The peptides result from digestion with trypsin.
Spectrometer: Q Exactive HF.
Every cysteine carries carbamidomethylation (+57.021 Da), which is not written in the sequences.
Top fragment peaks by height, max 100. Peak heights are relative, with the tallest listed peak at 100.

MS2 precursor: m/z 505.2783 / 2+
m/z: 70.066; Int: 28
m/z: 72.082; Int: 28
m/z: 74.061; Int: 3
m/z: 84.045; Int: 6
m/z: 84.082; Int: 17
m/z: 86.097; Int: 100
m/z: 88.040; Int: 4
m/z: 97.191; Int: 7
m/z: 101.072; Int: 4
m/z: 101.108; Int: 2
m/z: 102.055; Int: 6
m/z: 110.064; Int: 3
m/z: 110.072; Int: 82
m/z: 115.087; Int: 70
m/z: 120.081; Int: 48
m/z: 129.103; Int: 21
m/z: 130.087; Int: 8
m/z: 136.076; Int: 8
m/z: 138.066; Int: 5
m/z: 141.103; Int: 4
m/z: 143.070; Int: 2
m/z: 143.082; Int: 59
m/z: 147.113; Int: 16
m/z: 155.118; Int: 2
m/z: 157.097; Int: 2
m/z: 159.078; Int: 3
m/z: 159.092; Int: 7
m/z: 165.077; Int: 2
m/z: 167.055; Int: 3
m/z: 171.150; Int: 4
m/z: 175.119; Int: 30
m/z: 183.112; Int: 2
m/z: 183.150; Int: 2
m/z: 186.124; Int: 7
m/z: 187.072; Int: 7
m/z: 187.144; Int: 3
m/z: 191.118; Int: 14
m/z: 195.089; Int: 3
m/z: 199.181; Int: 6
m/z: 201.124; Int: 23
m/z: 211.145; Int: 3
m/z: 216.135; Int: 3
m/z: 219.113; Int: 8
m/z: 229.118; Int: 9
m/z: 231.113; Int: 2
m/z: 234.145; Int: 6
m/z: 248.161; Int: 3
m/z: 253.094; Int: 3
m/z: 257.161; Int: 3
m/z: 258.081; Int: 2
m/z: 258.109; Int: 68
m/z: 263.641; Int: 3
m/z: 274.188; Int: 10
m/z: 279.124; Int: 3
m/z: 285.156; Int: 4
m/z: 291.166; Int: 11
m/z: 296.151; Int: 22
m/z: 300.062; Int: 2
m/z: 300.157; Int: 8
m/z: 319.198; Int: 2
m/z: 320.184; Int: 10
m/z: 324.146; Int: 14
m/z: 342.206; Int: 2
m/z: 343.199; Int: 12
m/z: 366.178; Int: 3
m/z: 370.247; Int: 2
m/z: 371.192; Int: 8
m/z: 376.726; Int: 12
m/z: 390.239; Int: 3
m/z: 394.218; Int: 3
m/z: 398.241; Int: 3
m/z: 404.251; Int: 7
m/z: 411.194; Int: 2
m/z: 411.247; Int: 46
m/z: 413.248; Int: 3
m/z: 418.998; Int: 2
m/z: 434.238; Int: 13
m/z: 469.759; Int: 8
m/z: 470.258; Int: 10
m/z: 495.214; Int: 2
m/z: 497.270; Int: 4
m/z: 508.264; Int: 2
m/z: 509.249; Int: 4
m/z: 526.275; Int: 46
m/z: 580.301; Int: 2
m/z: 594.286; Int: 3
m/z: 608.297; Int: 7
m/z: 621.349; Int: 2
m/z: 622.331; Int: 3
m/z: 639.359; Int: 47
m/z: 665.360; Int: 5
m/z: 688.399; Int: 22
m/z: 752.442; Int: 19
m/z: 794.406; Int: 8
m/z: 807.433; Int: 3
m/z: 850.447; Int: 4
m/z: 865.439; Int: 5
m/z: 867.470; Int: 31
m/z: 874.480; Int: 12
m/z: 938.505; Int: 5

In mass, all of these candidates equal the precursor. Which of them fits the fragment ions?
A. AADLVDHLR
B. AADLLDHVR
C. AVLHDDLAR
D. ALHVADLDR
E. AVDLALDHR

Chosen: B (AADLLDHVR).

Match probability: 0.99
Matched peaks: 175.119 y1, 274.188 y2, 411.247 y3, 526.275 y4, 263.641 y4^2, 639.359 y5, 320.184 y5^2, 752.442 y6, 376.726 y6^2, 867.470 y7, 434.238 y7^2, 938.505 y8, 469.759 y8^2, 143.082 b2, 258.109 b3, 371.192 b4, 257.161 y2-NH3, 394.218 y3-NH3, 508.264 y4-H2O, 509.249 y4-NH3, 621.349 y5-H2O, 622.331 y5-NH3, 850.447 y7-NH3, 115.087 a2, 343.199 a4, 159.078 internal AD-CO, 187.072 internal AD, 201.124 internal DL-CO, 229.118 internal DL, 253.094 internal DH, 300.157 internal ADL, 342.206 internal DLL, 366.178 internal LDH, 72.082 V immonium, 86.097 L/I immonium, 88.040 D immonium, 110.072 H immonium
Likely interfering peptide: HWGGGILGSK (2+), giving 147.113 y1, 234.145 y2, 291.166 y3, 324.146 b2, 404.251 y4, 495.214 b5, 608.297 b6, 688.399 y8, 865.439 b9, 874.480 y9